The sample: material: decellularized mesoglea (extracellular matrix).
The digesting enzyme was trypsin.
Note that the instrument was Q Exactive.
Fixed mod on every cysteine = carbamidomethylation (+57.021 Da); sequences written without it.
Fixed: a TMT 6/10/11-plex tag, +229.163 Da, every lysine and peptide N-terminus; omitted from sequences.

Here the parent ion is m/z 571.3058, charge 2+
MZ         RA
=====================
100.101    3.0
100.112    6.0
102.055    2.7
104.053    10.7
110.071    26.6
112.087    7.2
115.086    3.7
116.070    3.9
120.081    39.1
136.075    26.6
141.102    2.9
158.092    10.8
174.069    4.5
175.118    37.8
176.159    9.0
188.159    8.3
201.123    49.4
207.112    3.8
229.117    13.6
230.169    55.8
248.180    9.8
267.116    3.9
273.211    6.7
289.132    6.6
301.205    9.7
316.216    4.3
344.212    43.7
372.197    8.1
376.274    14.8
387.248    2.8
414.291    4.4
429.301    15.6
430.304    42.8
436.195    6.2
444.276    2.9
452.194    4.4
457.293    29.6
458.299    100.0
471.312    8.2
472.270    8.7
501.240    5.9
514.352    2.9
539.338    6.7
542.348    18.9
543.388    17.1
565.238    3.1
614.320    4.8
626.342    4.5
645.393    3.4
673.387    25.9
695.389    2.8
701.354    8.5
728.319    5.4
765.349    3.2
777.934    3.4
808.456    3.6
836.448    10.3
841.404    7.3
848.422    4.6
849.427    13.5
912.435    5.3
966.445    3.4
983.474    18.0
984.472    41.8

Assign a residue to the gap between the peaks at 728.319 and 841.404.
Subtraction gives 113.085, which matches the residue mass of leucine or isoleucine (L/I) (113.084).

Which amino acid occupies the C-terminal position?
Arginine (R)

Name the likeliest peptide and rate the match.
ALGAMYMR
Chance of being right: 0.99
Could also be: n/a

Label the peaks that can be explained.
mz,ion
104.053,immonium M
112.087,immonium R-NH3
136.075,immonium Y
158.092,y1-NH3
175.118,y1
230.169,tag ion
273.211,a1
289.132,y2-NH3
301.205,b1
414.291,b2
452.194,y3-NH3
471.312,b3
514.352,a4
542.348,b4
645.393,a5
673.387,b5
728.319,y6
808.456,a6
836.448,b6
841.404,y7